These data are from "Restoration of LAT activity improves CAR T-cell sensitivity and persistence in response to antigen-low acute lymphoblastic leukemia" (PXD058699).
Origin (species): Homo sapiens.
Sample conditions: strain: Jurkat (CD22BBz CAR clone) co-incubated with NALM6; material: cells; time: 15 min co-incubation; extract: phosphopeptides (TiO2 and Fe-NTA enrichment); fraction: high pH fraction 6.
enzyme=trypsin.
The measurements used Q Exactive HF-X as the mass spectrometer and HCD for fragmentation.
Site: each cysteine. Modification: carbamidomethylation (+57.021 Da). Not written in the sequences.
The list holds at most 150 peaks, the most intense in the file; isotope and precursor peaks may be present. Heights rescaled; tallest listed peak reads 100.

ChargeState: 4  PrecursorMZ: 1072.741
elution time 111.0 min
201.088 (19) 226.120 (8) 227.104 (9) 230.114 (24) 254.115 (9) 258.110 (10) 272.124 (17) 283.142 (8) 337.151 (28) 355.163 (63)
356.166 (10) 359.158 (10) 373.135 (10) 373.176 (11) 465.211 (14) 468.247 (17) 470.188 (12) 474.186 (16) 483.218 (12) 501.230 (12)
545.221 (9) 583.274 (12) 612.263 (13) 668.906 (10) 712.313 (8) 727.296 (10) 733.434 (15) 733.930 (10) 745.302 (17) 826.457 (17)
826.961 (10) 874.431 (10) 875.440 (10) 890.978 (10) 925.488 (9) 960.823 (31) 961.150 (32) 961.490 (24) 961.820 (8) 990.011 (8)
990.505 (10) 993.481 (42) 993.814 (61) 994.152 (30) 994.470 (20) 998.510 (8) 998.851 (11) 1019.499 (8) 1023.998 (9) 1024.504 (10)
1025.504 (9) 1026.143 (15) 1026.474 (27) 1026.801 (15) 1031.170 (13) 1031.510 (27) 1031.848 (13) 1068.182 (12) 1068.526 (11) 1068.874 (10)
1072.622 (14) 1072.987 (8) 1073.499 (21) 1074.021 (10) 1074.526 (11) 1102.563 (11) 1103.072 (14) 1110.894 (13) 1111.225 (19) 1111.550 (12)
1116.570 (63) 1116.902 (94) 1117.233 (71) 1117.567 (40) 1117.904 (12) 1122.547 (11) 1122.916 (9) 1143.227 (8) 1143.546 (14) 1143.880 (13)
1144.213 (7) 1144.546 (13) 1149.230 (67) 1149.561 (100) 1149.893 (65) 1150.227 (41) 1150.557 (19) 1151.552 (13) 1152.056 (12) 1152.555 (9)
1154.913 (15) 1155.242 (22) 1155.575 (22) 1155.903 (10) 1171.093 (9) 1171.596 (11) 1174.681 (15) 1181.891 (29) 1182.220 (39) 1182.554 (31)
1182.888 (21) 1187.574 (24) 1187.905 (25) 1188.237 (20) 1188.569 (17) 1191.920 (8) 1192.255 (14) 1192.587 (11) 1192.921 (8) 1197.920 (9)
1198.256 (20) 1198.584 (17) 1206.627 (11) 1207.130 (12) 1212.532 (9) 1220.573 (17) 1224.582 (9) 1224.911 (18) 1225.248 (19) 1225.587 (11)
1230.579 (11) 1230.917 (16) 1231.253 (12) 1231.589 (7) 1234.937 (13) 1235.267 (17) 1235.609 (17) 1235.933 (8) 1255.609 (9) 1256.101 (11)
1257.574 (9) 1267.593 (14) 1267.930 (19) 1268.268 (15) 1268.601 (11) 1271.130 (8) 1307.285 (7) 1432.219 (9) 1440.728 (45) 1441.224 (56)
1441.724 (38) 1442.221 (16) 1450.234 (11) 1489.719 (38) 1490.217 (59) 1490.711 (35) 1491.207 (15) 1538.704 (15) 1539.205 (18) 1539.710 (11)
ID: EAATQEDPEQLPELEAHGVS(ph)ES(ph)EGEER(+6)PVAEEEILLR(+6) (fairly confident, 90%)
Calculated mass: 4286.9184 Da
Intensity explained: 27%
Bond coverage: 11 of 36
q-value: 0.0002
Source protein: U3 small nucleolar RNA-associated protein 14 homolog A (UTP14A, Q9BVJ6)
Position in protein: 386-422
Taxon: Homo sapiens
Neutral mass: 4286.935 Da
Order taken from the database: E1-A2, E6-D7, P8-L11, P12-S22, G24-E25, P28-R37
Labelled peaks: 201.088 b2+, 254.115 b3-H2O+, 272.124 b3+, 355.163 b4-H2O+, 356.166 b4-H2O+ 13C, 359.158 int(TQE), 373.135 int(QED), 373.176 b4+, 468.247 int(PEQL), 470.188 int(QEDP), 474.186 int(TQED), 483.218 b5-H2O+, 501.230 b5+, 612.263 b6-H2O+, 668.906 y11++, 727.296 b7-H2O+, 733.434 y12++, 733.930 y12++ 13C, 745.302 b7+, 826.457 y14++, 826.961 y14++ 13C, 890.978 y15++, 925.488 y16-H3PO4++, 990.011 y17-H3PO4++, 990.505 y17-H3PO4++ 13C, 1026.143 y26+++, 1026.474 y26+++ 13C, 1026.801 y26+++ 13C2, 1174.681 y10+, 1181.891 y30+++, 1182.220 y30+++ 13C, 1182.554 y30+++ 13C2, 1182.888 y30+++ 13C3, 1212.532 b11+, 1255.609 y22-H3PO4++, 1256.101 y22-H3PO4++ 13C, 1489.719 y26-H3PO4++, 1490.217 y26-H3PO4++ 13C, 1490.711 y26-H3PO4++ 13C2, 1491.207 y26-H3PO4++ 13C3, 1538.704 y26++, 1539.205 y26++ 13C, 1539.710 y26++ 13C2